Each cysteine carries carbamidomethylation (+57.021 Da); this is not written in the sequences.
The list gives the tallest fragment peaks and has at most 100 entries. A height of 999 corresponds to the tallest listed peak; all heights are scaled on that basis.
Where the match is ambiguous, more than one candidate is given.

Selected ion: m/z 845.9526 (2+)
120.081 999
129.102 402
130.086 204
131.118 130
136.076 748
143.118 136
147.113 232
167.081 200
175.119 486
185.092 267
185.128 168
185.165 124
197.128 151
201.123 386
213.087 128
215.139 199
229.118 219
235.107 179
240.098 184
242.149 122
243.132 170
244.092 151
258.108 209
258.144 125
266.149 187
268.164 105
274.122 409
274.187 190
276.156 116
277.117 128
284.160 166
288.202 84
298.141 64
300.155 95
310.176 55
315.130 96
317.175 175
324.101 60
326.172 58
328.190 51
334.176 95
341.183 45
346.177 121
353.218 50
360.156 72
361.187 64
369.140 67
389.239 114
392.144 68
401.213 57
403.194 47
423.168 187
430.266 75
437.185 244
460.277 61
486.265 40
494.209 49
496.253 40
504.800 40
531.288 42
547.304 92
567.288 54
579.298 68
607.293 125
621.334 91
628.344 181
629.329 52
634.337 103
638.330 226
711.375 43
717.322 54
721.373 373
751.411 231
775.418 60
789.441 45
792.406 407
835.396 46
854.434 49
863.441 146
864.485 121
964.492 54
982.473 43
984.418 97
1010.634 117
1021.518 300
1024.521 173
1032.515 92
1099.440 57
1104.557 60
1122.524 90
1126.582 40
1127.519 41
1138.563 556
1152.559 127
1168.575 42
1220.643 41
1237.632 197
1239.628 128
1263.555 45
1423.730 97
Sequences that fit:
  GIPSVVNCLIAASSFR - 0.99
Mass error: +2.0 ppm | Matched intensity: 25% | Source protein: 2-hydroxyacyl-CoA lyase 2 (A0A3Q0KBV0) | Protein positions: 630-645 | Taxon: Schistosoma mansoni | Observed mass: 1689.891 Da | Residues whose order the peaks leave open: G1-P3, S4-V5, S13-F15
Interpreted peaks: imm. F 120.081, a2 143.118, y1 175.119, internal-PSV-H2O 266.149, b3 268.164, internal-PSV 284.160, y4 496.253, y5 567.288, y6 638.330, y7 751.411, y8 864.485, y9 1024.521, y10 1138.563, y11 1237.632, y13 1423.730

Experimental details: This one is from Schistosoma mansoni. Recorded for this sample: material: male head; time: adult, 45 days after mouse infection; sex: male. Digestion of the proteins employed trypsin.